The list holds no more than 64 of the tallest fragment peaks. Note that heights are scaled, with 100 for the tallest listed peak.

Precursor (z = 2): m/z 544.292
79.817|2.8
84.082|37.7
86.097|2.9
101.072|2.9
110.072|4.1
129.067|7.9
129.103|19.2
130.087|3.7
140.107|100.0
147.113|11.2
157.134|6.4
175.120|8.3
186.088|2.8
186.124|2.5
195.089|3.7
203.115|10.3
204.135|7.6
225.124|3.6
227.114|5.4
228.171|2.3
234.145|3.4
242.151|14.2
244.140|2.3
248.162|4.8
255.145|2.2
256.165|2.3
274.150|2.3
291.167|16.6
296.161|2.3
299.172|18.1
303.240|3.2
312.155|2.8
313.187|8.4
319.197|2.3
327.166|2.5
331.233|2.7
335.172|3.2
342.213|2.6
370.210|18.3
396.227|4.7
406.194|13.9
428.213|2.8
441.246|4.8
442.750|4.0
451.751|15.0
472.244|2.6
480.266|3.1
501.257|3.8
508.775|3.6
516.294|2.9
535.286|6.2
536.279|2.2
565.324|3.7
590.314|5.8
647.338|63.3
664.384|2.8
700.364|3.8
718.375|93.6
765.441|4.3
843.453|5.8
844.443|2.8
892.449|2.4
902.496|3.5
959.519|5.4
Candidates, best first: {"AGGK(+56.03)AGK(+56.03)DSGK": "90%"}
Modifications: propionylation on K4 and propionylation on K7 | Molecular formula: C45H78N14O17 | Matched intensity: 65% | Observed mass: 1086.569 Da | Stretches of unproven order: none
Explained peaks:
  84.082 K-NH3 immonium
  101.072 a2
  129.067 b2
  129.103 y1-H2O
  130.087 y1-NH3
  147.113 y1
  186.088 b3
  186.124 y2-H2O
  204.135 y2
  228.171 internal K(+56.03)A-CO
  242.151 internal GK(+56.03)
  256.165 internal K(+56.03)A
  291.167 y3
  299.172 internal GGK(+56.03)
  313.187 internal GK(+56.03)A
  342.213 a4
  370.210 b4
  406.194 y4
  428.213 internal AGK(+56.03)D
  441.246 b5
  442.750 y8-H2O^2
  451.751 y8^2
  480.266 y9^2
  508.775 y10^2
  535.286 parent-H2O^2
  590.314 y5
  647.338 y6
  664.384 b7-H2O
  700.364 y7-H2O
  718.375 y7
  902.496 y8
  959.519 y9

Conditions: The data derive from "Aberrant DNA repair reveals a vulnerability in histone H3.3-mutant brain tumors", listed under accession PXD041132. The sample was sourced from Homo sapiens. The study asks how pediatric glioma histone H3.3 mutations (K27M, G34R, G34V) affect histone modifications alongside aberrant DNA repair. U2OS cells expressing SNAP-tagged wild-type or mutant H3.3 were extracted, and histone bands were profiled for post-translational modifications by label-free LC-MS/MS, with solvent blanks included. The digestion used trypsin. The instrument was Q Exactive HF, and the fragmentation method was HCD.